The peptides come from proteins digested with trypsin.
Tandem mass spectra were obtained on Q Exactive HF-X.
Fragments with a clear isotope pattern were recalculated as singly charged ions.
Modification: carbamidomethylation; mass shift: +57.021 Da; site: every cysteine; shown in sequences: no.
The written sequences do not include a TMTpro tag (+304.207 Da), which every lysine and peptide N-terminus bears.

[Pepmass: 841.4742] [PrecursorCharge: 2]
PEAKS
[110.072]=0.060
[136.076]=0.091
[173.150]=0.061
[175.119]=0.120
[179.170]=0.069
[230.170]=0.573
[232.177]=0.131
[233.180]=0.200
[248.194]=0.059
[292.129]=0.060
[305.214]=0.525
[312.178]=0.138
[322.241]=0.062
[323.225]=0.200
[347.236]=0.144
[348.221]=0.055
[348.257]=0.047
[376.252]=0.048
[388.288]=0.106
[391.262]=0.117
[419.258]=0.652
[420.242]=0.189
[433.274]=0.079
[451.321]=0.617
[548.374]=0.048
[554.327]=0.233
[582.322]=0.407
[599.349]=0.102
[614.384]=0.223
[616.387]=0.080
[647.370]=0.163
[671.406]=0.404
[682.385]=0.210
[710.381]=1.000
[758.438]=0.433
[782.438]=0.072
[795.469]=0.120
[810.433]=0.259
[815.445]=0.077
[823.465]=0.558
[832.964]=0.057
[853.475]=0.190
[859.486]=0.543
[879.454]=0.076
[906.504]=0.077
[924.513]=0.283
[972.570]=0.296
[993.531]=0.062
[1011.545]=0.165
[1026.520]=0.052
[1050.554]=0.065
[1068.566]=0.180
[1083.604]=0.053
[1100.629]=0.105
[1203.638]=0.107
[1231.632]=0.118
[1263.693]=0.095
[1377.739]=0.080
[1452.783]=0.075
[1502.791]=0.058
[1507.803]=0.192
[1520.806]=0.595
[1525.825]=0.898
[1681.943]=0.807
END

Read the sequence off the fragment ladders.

Precursor m/z 841.4742 at 2+ works out to 1680.934 Da neutral mass.

Starting from water plus a proton (19.018), the y series reads from the C-terminus:
y1 451.321: +432.303 = K(+304.21)
y2 614.384: +163.063 = Y
y3 671.406: +57.022 = G
y4 758.438: +87.032 = S
y5 859.486: +101.048 = T
y6 972.570: +113.084 = L/I
y7 1100.629: +128.059 = Q
y8 1263.693: +163.064 = Y
From the last y ion to the whole peptide (MH+): 418.25 = N with the terminal +304.21

In the b series, reading runs from the N-terminus and begins at a proton (1.007):
b1 419.258: +418.251 = N with the terminal +304.21
b2 582.322: +163.064 = Y
b3 710.381: +128.059 = Q
b4 823.465: +113.084 = L/I
b5 924.513: +101.048 = T
b6 1011.545: +87.032 = S
b7 1068.566: +57.021 = G
b8 1231.632: +163.066 = Y
Spacing between the final b ion and MH+ minus water: 432.30 = K(+304.21)

matched_peptide = NYQLTSGYK; calculated_mass = 1680.933 Da. These steps cannot tell L from I.

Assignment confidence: 99%
Peak identities: {"y1": 451.321, "y2": 614.384, "y3": 671.406, "y4": 758.438, "y5": 859.486, "y6": 972.570, "y7": 1100.629, "y8": 1263.693, "b1": 419.258, "b2": 582.322, "b3": 710.381, "b4": 823.465, "b5": 924.513, "b6": 1011.545, "b7": 1068.566, "b8": 1231.632, "y7-NH3": 1083.604, "b5-H2O": 906.504, "b6-H2O": 993.531, "b7-H2O": 1050.554, "a1": 391.262, "a2": 554.327, "a3": 682.385, "a4": 795.469, "a8": 1203.638, "parent-NH3²⁺": 832.964, "parent": 1681.943, "internal-YQ": 292.129, "immonium Y": 136.076, "intact tag": 305.214}